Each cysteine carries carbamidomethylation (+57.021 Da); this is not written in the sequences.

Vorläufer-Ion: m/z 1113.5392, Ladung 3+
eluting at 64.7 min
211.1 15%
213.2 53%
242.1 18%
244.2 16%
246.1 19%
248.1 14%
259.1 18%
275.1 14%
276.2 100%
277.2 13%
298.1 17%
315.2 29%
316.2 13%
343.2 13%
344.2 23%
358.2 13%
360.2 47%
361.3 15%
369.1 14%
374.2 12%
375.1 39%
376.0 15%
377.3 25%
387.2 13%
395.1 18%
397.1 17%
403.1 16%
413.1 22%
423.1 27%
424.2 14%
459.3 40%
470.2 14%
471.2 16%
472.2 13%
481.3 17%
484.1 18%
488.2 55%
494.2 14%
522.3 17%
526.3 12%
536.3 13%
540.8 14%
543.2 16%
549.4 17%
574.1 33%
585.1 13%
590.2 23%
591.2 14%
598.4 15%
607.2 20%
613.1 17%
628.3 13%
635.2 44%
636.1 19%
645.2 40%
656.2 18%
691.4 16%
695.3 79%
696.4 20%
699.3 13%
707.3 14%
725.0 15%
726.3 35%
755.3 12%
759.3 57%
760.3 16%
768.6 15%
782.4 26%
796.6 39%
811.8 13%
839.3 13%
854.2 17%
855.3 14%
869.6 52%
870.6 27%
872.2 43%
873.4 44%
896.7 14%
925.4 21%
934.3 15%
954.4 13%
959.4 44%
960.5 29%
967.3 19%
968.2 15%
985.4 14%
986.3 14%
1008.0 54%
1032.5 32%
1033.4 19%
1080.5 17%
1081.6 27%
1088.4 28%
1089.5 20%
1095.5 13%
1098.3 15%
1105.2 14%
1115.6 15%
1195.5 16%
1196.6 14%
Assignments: 246.1 y2 +AR, 360.2 y3 +N, 459.3 y4 +V, 574.1 y5 +D, 645.2 y6 +A, 759.3 y7 +N, 872.2 y8 +L, 959.4 y9 +S, 1088.4 y10 +E, 242.1 b3 +VAA, 854.2 b9, 967.3 b10 +L, 1080.5 b11 +I, 1195.5 b12 +D, 811.8 b16++, 361.3 y3 M+1, 760.3 y7 M+1, 960.5 y9 M+1, 968.2 b10 M+1, 1089.5 y10 M+1, 1196.6 b12 M+1
Candidate: VAAPEADAELIDLDQAIEEGAEESLNADVNAR
Reliability: 90%
Mods: none; Calculated monoisotopic mass: 3337.5798 Da; Error: +4.8 ppm; Matched intensity: 24%; Cleavages seen: 15 of 31; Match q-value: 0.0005; Source protein: Surfactin synthase subunit 1 (srfAA, P27206); Species: Bacillus subtilis

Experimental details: The material is from Bacillus subtilis subsp. subtilis NCIB 3610 = ATCC 6051 = DSM 10. Conditions of this sample: strain: NCIB 3610; material: pellicle biofilm cells; time: 32 h. The proteins underwent trypsin digestion. Peptide fragmentation: HCD. Fragments were measured at unit resolution, so match them within 0.5 m/z.